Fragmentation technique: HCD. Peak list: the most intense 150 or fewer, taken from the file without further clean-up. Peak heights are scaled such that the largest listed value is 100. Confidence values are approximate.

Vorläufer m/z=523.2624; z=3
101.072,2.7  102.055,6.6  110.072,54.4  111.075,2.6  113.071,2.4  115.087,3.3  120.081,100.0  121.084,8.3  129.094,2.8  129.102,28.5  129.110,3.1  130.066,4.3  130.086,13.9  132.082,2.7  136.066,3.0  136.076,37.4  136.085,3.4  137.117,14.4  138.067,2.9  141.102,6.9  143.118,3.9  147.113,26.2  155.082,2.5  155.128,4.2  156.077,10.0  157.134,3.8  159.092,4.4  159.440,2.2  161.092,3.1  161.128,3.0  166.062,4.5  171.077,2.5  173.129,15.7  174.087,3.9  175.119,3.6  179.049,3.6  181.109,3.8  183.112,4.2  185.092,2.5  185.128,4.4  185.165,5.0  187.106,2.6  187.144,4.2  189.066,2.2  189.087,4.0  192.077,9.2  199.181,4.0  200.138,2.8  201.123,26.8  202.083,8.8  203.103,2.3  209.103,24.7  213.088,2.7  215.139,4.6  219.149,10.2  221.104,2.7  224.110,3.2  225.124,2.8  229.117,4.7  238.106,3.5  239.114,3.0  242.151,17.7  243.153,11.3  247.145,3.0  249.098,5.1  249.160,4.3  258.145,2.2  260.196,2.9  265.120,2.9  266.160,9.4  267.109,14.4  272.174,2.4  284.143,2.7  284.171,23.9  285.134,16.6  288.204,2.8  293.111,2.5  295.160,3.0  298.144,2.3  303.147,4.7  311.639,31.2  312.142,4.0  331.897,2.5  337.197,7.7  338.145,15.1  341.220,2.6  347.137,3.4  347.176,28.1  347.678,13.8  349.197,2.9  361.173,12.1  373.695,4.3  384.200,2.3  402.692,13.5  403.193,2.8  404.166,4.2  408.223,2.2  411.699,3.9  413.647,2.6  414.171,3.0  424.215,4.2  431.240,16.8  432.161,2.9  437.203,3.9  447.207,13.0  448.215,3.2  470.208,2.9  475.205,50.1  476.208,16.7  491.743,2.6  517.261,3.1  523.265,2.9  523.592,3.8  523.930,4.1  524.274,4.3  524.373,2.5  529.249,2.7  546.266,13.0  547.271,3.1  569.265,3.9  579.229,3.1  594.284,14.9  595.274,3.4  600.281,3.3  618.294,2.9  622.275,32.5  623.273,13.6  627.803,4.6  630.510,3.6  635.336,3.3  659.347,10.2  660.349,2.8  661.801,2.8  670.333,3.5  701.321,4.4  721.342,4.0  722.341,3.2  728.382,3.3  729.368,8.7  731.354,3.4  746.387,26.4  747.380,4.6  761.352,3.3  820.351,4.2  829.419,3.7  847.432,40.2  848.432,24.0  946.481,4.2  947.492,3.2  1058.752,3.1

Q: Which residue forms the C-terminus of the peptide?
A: K = lysine.

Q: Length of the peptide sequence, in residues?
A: Peptide length = 13 residues.

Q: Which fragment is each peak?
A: 102.055: Imm-E, 110.072: Imm-H, 111.075: Imm-H iso1, 120.081: Imm-F, 121.084: Imm-F iso1, 129.102: y1-H2O, 130.086: y1-NH3, 147.113: y1, 161.092: int. TS-CO, 171.077: int. TS-H2O, 173.129: int. VT-CO, 181.109: a2, 183.112: int. VT-H2O, 189.087: int. TS, 201.123: int. VT, 209.103: b2, 219.149: int. FV-CO, 229.117: int. LD, 238.106: b4²⁺, 239.114: int. HE-CO, 247.145: int. FV, 249.098: int. HE-H2O, 265.120: y4-NH3²⁺, 266.160: y2-H2O, 267.109: int. HE, 284.171: y2, 285.134: int. HF, 311.639: b5²⁺, 312.142: b5²⁺ iso1, 338.145: b3, 361.173: b6²⁺, 373.695: y6²⁺, 384.200: int. HFV, 402.692: b7-H2O²⁺, 403.193: b7-H2O²⁺ iso1, 404.166: int. HEH, 411.699: b7²⁺, 424.215: y7²⁺, 431.240: y3, 447.207: a4, 448.215: a4 iso1, 475.205: b4, 476.208: b4 iso1, 517.261: precursor-H2O³⁺, 546.266: y4, 547.271: y4 iso1, 569.265: b10²⁺, 622.275: b5, 623.273: b5 iso1, 659.347: y5, 660.349: y5 iso1, 721.342: b6, 722.341: b6 iso1, 728.382: y6-H2O, 746.387: y6, 829.419: y7-H2O, 847.432: y7, 848.432: y7 iso1

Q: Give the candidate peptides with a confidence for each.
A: AHEHFVTSLDFHK (0.99)

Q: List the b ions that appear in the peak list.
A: b2, b3, b4, b5, b6, b7 and b10.

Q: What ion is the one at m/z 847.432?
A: m/z 847.432 is assigned as y7, that is, the last 7 residues (TSLDFHK), charge 1+.